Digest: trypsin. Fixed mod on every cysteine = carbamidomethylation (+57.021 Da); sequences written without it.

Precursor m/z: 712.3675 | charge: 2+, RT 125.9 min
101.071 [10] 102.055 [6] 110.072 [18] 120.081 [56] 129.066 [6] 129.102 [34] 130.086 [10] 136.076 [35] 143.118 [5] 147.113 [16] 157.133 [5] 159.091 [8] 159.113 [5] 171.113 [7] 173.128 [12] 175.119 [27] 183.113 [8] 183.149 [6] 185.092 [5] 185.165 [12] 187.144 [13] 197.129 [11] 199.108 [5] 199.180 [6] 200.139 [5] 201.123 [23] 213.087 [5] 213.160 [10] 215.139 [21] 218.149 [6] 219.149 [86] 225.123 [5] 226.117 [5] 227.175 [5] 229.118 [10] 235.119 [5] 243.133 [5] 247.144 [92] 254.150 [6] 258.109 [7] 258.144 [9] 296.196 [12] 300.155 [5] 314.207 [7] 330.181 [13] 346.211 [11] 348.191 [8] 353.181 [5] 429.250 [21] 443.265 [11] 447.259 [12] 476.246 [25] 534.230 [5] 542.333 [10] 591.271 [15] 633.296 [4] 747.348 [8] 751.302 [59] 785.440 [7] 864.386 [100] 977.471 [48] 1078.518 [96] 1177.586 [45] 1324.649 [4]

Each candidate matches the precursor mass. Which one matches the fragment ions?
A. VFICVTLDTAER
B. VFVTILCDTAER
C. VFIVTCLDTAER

Answer: B
Matched fragment ions of the b and y series: 6 for A, 12 for B and 7 for C.

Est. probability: 99%
What each peak is: 102.055 immonium E | 120.081 immonium F | 173.128 internal VT-28 | 175.119 y_1 | 183.113 internal VT-18 | 187.144 internal TI-28 | 197.129 internal TI-18 | 199.180 internal IL-28 | 201.123 internal VT | 215.139 internal TI | 219.149 a_2 | 227.175 internal IL | 247.144 b_2 | 296.196 internal VTI-18 | 314.207 internal VTI | 330.181 internal FVT-18 | 346.211 b_3 | 348.191 internal FVT | 429.250 b_4-18 | 447.259 b_4 | 476.246 y_4 | 542.333 b_5-18 | 591.271 y_5 | 751.302 y_6 | 864.386 y_7 | 977.471 y_8 | 1078.518 y_9 | 1177.586 y_10 | 1324.649 y_11